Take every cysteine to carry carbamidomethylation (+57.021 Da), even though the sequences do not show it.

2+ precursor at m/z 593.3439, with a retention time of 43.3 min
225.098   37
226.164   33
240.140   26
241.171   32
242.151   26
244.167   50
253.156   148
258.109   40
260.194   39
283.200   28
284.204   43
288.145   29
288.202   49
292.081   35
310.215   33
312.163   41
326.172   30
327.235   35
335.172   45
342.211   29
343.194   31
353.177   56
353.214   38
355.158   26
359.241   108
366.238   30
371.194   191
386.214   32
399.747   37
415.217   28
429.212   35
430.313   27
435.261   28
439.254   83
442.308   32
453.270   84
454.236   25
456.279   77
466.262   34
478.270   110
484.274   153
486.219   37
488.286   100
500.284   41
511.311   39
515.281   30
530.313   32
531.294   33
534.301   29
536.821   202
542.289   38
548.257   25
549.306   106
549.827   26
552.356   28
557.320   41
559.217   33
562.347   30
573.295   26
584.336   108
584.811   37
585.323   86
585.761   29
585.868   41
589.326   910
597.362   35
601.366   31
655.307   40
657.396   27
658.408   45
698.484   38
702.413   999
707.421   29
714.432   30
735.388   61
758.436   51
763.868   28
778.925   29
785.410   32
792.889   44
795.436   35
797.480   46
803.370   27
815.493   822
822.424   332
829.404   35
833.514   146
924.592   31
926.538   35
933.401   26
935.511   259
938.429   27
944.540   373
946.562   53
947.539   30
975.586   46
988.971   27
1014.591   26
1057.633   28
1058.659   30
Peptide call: GALELITEALR
Posterior probability: 0.85
Other possibilities: GALELLTEALR [0.10]
Leucine and isoleucine cannot be told apart here.
Mods: none; Elemental formula: C52H92N14O17; Monoisotopic mass: 1184.6765 Da; Mass error: -2.7 ppm; Matched intensity: 52%; Bond coverage: 8 of 10
Assignments for the first candidate: 702.413 is y6, 589.326 is y5, 815.493 is y7, 944.540 is y8, 371.194 is b4, 484.274 is b5, 359.241 is y3, 584.336 is prec-H2O^2+, 488.286 is y4, 456.279 is a5, 353.177 is b4-H2O, 288.202 is y2, 797.480 is y7-H2O, 399.747 is y7-NH3^2+, 926.538 is y8-H2O, 597.362 is b6, 466.262 is b5-H2O, 343.194 is y6-NH3^2+, 342.211 is y3-NH3, 415.217 is int ITEA, 1057.633 is y9, 242.151 is b3

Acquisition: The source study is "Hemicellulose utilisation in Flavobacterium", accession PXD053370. Taxonomy: Flavobacterium sp. F52. The sample: strain: DSM2064 (UW101); material: whole cells; medium: minimal A medium with glucose. Enzyme used for proteolysis: trypsin. Spectrometer: Orbitrap Fusion.